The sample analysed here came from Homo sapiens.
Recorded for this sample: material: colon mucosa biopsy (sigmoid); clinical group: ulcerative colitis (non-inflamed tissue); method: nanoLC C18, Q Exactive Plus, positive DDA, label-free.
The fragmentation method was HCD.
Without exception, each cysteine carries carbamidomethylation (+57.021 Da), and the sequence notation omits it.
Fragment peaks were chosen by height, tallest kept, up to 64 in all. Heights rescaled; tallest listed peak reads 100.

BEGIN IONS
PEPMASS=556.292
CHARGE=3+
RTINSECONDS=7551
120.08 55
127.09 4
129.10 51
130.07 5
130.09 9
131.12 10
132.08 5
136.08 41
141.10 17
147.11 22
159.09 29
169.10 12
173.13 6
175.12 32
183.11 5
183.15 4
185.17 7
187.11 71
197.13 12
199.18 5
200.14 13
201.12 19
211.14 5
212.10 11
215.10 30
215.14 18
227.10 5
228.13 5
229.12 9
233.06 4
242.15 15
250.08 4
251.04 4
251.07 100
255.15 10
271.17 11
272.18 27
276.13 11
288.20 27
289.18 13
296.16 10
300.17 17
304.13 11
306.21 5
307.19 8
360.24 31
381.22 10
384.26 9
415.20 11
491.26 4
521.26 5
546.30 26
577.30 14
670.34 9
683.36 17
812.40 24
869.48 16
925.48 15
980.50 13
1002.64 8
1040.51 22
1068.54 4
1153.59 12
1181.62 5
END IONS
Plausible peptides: {"DVIWLDIEHADGKR": "99%"}
Molecular formula: C74H115N21O23; From protein: Neutral alpha-glucosidase AB (GANAB, Q14697); Precursor neutral mass: 1665.854 Da
Peak annotations: 175.12: y1; 360.24: y3; 546.30: y5; 683.36: y6; 812.40: y7; 925.48: y8; 1040.51: y9; 1153.59: y10; 577.30: y10++; 670.34: y11++; 215.10: b2; 187.11: a2; 415.20: WLD internal; 159.09: imm W